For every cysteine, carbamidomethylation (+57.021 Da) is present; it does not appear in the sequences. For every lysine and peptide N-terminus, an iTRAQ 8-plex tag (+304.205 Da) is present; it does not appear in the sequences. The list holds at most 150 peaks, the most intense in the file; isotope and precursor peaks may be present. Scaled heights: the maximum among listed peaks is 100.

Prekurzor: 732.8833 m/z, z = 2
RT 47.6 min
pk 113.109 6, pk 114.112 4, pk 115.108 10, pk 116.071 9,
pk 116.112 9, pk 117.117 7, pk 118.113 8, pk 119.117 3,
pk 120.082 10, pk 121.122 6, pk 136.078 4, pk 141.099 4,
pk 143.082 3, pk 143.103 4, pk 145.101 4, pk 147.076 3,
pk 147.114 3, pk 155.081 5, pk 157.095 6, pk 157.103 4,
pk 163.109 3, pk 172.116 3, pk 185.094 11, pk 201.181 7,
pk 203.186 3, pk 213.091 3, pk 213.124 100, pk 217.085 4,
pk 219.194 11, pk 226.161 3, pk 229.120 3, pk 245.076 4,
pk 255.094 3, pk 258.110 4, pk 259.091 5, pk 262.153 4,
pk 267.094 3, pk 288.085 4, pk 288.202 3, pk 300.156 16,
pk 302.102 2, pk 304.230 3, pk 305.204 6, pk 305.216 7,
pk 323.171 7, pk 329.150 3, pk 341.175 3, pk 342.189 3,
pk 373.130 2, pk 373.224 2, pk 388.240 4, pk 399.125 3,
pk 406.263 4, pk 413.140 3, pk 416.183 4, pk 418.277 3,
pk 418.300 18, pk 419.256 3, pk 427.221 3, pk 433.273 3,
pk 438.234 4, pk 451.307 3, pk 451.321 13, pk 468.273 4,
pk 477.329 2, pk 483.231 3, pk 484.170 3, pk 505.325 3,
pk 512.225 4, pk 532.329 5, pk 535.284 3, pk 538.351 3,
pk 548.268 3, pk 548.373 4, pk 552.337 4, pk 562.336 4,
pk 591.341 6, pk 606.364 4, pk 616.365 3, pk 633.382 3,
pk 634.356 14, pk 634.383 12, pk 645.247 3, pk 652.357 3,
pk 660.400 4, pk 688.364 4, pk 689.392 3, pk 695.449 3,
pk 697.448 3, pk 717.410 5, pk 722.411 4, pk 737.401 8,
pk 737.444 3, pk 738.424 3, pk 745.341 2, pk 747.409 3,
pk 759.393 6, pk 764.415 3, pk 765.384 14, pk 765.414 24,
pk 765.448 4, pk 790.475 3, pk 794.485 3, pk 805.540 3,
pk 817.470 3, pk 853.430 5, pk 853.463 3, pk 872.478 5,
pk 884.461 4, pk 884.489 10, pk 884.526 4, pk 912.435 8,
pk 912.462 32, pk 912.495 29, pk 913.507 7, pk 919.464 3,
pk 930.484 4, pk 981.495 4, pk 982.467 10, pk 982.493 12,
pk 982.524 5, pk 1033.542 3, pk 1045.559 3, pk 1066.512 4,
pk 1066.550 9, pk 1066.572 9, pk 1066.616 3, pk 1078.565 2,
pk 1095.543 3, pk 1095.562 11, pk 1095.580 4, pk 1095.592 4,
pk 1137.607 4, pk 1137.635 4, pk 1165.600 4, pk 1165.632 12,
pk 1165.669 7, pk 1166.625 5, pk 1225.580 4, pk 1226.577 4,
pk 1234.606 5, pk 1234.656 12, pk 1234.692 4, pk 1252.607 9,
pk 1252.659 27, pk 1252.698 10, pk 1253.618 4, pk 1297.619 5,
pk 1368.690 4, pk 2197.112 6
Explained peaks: tag reporter = 113.11; tag reporter = 114.11; tag reporter = 115.11; tag reporter = 116.11; tag reporter = 117.12; tag reporter = 118.11; tag reporter = 119.12; tag reporter = 121.12; y2 = 213.12; y3 = 300.16; cleaved tag = 305.22; b1 = 418.30; y5-H2O = 438.23; a2 = 477.33; b2 = 505.33; y6-H2O = 535.28; a3 = 606.36; b3-H2O = 616.37; b3 = 634.38; b4-H2O = 747.41; b4 = 765.41; a5 = 884.49; b5 = 912.50; b7 = 1066.55; a8 = 1137.64; b8 = 1165.63; b8 iso1 = 1166.63; b9-H2O = 1234.66; b9 = 1252.66
Candidate: ISEMFPGVSPP [99%]
Modified residues: only the fixed ones
Chemical formula: C60[13C]7H105N14[15N]O19S
Calculated mass: 1463.7637 Da
Backbone bonds with an ion: 8 of 10
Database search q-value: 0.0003
Species: Arachis hypogaea
Precursor neutral mass: 1463.752 Da
Order taken from the database: P6-G7

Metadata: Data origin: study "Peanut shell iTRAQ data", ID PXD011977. This sample is of Arachis hypogaea origin. The sample: run type: fraction series; material: shell; extract: high-pH reversed-phase peptide fraction; itraq channels: mixed treatment conditions. Cleavage enzyme: trypsin. Spectra from TripleTOF 5600.